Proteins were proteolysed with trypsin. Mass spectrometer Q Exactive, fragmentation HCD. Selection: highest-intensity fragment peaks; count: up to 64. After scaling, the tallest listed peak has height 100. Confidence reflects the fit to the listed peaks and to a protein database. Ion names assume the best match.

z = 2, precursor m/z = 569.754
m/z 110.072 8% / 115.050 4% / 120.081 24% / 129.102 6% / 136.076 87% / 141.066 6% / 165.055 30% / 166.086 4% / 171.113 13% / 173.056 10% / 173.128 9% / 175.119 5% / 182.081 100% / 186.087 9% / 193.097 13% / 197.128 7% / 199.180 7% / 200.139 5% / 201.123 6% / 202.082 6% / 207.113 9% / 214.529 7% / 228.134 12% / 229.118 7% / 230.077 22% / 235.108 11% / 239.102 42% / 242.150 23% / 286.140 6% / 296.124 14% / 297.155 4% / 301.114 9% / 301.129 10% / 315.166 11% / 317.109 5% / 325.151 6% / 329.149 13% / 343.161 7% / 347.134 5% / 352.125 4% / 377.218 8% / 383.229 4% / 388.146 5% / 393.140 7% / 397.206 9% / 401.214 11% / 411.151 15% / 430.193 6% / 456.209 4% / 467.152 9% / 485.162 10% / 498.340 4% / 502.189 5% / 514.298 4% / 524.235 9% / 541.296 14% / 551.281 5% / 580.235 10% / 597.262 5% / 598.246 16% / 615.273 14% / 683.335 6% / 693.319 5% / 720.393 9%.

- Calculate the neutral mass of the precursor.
  It is 1137.493 Da, since (m/z − 1.00728) × 2 gives that value.

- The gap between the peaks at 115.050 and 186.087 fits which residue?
  Taking the difference yields 71.037, in agreement with alanine (A), residue mass 71.037.

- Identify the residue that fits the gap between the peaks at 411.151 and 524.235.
  The residue mass of leucine or isoleucine (L/I) is 113.084, which matches the gap of 113.084.

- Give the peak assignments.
  182.08	y1 +Y
239.10	y2 +G
296.12	y3 +G
411.15	y4 +D
524.24	y5 +I
115.05	b2 +GG
186.09	b3 +A
301.11	b4 +D
388.15	b5 +S
502.19	b6 +N
615.27	b7 +L
393.14	y4-H2O
485.16	b6-NH3
597.26	b7-H2O
598.25	b7-NH3
173.06	internal-DG
200.14	internal-NL-CO
201.12	internal-ID-CO
202.08	internal-SN
228.13	internal-NL
229.12	internal-ID
230.08	internal-DGG
286.14	internal-IDG
297.16	internal-SNL-H2O
315.17	internal-SNL
317.11	internal-DSN
343.16	internal-IDGG
430.19	internal-DSNL
136.08	imm(Y)

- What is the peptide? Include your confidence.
  GGADSNLIDGGY 99%

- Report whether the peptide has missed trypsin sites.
  None were missed.

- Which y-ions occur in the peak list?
  y1, y2, y3, y4 and y5.